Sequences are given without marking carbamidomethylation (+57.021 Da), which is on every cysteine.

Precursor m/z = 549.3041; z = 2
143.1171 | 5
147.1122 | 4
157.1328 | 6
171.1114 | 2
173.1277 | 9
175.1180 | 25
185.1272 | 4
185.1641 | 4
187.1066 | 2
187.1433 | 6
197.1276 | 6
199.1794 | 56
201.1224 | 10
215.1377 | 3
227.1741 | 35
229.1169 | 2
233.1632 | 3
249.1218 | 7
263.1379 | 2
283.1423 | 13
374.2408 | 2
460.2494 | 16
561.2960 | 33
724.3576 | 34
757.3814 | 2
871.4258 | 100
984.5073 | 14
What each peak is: {"y(1)+": 175.1180, "y(4)+": 460.2494, "y(5)+": 561.2960, "y(6)+": 724.3576, "y(7)+": 871.4258, "y(8)+": 984.5073, "b(2)+": 227.1741, "b(3)+": 374.2408, "a(2)+": 199.1794, "int GI-CO": 143.1171, "int GI": 171.1114, "int IN[+0.9840]-CO": 201.1224, "int IN[+0.9840]": 229.1169}
Sequences that fit: {"ILFYTGIN[+0.9840]R": "very strong, 98%"}
Precursor mass error: +1.8 ppm
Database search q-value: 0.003
Neutral mass: 1096.594 Da

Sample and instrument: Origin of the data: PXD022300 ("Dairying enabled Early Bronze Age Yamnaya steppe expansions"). The sample: organism: Homo sapiens; material: dental calculus (ancient). The peptides come from proteins digested with trypsin. The experiment used Q Exactive HF as its mass spectrometer.